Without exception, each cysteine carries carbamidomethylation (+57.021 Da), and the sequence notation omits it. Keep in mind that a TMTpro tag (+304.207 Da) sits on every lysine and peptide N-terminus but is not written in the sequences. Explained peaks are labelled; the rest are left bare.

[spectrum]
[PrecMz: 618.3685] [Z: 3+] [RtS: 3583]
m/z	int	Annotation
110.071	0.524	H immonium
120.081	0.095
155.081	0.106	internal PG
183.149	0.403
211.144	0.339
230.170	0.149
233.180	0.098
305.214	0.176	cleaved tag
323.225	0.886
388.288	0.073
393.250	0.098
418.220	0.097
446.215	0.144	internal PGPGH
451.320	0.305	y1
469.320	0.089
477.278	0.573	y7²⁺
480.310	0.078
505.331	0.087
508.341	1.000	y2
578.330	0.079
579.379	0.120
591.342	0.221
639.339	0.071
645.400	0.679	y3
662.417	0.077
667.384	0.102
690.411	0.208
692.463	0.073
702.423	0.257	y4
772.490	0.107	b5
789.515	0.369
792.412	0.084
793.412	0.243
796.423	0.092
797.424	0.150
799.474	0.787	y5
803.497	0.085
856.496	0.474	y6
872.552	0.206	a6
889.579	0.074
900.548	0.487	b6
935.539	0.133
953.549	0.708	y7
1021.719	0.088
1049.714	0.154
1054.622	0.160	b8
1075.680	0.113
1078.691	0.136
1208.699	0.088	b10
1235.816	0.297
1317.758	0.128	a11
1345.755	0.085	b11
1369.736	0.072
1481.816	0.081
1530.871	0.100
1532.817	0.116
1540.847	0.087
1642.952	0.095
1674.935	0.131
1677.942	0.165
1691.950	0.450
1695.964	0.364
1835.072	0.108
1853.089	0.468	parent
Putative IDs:
1. PLVTGQPGPGHGK | 99%
Monoisotopic mass: 1852.0816 Da; Share of listed intensity explained: 51%; Protein's organism: Rattus norvegicus

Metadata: The sample was prepared from Rattus norvegicus. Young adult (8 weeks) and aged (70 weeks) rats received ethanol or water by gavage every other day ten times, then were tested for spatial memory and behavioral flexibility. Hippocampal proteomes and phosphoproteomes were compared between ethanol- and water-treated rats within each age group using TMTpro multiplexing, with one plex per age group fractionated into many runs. Conditions of this sample: material: hippocampus; time: aged (70 weeks old at start); tmt mix: ethanol gavage and water gavage rats; fraction: 18. The protease here was trypsin. These spectra were measured on Q Exactive HF.